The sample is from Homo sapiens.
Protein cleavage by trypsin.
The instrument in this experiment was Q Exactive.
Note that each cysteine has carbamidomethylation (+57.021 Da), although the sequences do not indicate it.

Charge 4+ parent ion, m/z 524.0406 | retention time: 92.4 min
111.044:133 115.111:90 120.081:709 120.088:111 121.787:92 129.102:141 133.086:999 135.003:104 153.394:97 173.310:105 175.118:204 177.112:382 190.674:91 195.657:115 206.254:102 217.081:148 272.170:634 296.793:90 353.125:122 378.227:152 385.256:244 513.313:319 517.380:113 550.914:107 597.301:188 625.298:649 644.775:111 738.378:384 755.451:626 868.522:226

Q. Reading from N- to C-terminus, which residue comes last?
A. Arginine, R.

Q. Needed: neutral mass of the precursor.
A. By the relation M = (m/z − 1.00728) × 4, M is 2092.133 Da.

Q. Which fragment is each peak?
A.
- y(1), 175.118
- y(2), 272.170
- y(3), 385.256
- y(4), 513.313
- y(5), 755.451
- y(5) 2+, 378.227
- y(6), 868.522
- b(5), 625.298
- b(6), 738.378
- a(5), 597.301
- int. SE, 217.081
- imm. F, 120.081

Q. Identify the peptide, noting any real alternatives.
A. KYDAFLASESLIK(gg)QIPR
Match confidence: 99%

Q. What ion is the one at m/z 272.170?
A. m/z 272.170 is assigned as y(2), that is, the last 2 residues (PR), charge 1+.